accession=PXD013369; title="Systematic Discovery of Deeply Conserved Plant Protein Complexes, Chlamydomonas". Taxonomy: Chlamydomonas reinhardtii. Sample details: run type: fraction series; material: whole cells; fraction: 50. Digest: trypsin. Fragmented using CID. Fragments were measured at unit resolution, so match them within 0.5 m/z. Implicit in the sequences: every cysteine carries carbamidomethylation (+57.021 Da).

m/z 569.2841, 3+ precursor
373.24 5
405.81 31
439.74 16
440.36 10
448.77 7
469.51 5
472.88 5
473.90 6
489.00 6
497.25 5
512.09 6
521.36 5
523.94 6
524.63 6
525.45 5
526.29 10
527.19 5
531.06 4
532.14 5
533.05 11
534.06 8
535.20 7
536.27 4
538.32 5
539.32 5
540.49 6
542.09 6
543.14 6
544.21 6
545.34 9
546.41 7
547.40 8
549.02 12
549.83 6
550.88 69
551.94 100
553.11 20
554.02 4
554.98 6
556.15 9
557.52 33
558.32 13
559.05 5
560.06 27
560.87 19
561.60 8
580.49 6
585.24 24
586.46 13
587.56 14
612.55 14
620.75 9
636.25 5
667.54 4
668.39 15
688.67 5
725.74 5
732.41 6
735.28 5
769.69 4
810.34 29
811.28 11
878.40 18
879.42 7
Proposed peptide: ELKPGENQPQPDPEK - 99%
Formula: C73H116N20O27
Error: -0.8 ppm
Intensity explained: 21%
Measured neutral mass: 1704.830 Da
Peptide ends: one end was not made by the enzyme
Order not shown by the fragments: E1-K3, P4-Q8, P9-Q10, P11-D12, P13-K15
Fragment assignments: {"y7 2+": 405.81, "y7": 810.34, "y5": 585.24, "b8-H2O": 878.40, "b8-H2O 2+": 439.74, "y12 2+": 668.39, "y7 iso1": 811.28, "b8-H2O iso1": 879.42, "y3": 373.24}